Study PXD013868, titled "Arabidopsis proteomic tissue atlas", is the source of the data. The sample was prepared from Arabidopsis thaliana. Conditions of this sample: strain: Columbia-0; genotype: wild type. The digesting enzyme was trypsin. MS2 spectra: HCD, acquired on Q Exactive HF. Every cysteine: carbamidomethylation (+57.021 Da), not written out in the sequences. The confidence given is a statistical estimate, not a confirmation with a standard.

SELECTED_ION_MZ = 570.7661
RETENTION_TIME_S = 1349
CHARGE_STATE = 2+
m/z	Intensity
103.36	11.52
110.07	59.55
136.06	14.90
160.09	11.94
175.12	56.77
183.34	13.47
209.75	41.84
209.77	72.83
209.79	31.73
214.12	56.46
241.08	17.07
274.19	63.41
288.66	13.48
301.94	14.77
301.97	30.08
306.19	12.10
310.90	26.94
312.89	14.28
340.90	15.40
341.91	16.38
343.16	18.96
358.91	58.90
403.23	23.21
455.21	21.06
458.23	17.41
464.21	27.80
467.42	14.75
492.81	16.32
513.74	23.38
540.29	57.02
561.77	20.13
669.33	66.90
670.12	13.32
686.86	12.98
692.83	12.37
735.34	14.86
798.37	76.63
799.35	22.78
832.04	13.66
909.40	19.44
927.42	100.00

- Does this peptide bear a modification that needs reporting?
  Negative.

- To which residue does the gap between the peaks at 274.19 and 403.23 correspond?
  The residue mass of glutamate (E) is 129.04, which matches the gap of 129.04.

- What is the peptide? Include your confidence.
  GGVEEEHEVR
Chance of being right: 99%
Other possibilities: none

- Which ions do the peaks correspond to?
  y7 927.42 | y6 798.37 | y5 669.33 | y2 274.19 | H immonium 110.07 | y4 540.29 | y1 175.12 | b3 214.12 | y7^2 464.21 | y8^2 513.74 | y3 403.23 | y7-H2O^2 455.21 | prec-H2O^2 561.77 | y7-H2O 909.40 | b4 343.16

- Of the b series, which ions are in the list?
  b3 and b4.

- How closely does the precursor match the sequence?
  The error is -2.7 ppm, given a calculated m/z of 570.7676.